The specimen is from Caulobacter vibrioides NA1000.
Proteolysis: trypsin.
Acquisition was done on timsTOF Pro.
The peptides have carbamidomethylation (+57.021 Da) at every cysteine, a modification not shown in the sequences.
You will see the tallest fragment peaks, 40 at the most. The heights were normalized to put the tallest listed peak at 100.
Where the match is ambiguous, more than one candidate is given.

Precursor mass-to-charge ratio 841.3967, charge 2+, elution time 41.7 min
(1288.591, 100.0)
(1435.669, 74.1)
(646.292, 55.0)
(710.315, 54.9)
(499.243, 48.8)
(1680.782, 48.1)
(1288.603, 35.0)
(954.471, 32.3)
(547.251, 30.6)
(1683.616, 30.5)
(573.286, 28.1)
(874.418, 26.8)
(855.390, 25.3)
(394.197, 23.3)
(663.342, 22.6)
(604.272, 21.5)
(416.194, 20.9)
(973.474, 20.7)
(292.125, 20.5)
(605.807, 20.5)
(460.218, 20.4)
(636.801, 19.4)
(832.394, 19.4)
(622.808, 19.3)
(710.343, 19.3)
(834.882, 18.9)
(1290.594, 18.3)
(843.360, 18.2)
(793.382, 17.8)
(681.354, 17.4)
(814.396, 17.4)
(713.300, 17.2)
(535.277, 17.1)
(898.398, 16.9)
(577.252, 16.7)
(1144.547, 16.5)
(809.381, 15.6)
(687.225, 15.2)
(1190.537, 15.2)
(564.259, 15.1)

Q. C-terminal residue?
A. Glutamate (E).

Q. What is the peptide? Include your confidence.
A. YQPASGPATVCGVFVE
Certainty: 99%

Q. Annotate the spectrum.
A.
ion	m/z
b14	1435.669
y6	710.315
b13	1288.603
b10-18	954.471
b5	547.251
y3	394.197
b6	604.272
int. VCGV	416.194
b2	292.125
b4	460.218
precursor-18^2	832.394
y7	809.381

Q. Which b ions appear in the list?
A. b2, b4, b5, b6, b13 and b14.